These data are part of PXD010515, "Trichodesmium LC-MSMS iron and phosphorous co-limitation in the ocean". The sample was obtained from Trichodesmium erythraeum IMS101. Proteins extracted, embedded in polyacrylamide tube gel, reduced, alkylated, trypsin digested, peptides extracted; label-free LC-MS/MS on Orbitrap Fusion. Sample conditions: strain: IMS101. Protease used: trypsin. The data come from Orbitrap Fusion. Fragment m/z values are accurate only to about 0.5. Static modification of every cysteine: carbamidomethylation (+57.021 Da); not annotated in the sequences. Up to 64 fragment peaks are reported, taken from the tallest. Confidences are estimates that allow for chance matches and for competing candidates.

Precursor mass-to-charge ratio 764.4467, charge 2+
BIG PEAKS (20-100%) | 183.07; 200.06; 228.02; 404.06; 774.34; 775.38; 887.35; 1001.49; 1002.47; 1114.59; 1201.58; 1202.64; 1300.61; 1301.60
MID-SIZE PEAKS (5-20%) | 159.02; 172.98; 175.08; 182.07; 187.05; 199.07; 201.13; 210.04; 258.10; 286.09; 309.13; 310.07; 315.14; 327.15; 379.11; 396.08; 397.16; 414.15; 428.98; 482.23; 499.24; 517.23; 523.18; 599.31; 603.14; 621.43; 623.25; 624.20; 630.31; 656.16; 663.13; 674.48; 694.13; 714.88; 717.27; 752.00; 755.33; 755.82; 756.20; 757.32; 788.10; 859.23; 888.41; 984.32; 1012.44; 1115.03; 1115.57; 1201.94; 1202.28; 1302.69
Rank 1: QVVSLNIGSLIAGTR
Match probability: 0.99
Modified residues: none | Calculated monoisotopic mass: 1526.8780 Da | From protein: ATPase AAA-2 (Tery_3380, Q10Z43) | Protein positions: 238-252 | Stretches of unproven order: Q1-V2, A12-T14
Fragment assignments: 175.08 y1+, 200.06 a2+, 210.04 b2-H2O+, 228.02 b2+, 258.10 y2-H2O+, 309.13 b3-H2O+, 310.07 b3-NH3+, 315.14 y3-H2O+, 327.15 b3+, 396.08 b4-H2O+, 397.16 b4-NH3+, 404.06 y4+, 414.15 b4+, 517.23 y5+, 623.25 b6-H2O+, 630.31 y6+, 717.27 y7+, 755.33 p-H2O++, 774.34 y8+, 775.38 y8+ M+1, 887.35 y9+, 888.41 y9+ M+1, 984.32 y10-NH3+, 1001.49 y10+, 1002.47 y10+ M+1, 1114.59 y11+, 1201.58 y12+, 1300.61 y13+, 1301.60 y13+ M+1